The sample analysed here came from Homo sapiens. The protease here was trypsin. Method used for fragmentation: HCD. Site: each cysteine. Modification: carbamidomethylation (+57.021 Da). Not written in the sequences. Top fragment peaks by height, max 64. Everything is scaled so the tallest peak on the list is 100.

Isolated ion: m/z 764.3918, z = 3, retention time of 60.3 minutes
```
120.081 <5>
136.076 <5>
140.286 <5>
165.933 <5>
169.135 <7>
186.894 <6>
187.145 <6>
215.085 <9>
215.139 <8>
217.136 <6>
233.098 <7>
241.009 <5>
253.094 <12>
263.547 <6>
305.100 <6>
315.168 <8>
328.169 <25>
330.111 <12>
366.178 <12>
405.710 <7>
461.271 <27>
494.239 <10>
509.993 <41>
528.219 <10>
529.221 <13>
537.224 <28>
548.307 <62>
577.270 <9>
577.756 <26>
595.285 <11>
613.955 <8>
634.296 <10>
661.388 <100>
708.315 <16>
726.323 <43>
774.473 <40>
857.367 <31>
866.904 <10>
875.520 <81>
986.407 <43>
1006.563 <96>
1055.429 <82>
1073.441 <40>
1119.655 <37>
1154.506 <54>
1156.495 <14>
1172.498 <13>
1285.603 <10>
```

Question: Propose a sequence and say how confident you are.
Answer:
1) DHLQTMMESVIMTILSNSIK (confident, 99%)

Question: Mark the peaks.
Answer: y6 661.388, y9 1006.563, b9-H2O 1055.429, y8 875.520, y5 548.307, b10-H2O 1154.506, b6 726.323, b8 986.407, b9 1073.441, y7 774.473, y10 1119.655, b7 857.367, b9++ 537.224, y4 461.271, b10-H2O++ 577.756, b6-H2O 708.315, b2 253.094, b3 366.178, b5 595.285, b9-H2O++ 528.219, b11 1285.603, b11-H2O++ 634.296, b4 494.239, internal-TM-H2O 215.085, b5-H2O 577.270, internal-LSN 315.168, internal-TI 215.139, internal-TM 233.098, internal-TI-CO 187.145

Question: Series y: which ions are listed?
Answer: y4, y5, y6, y7, y8, y9 and y10.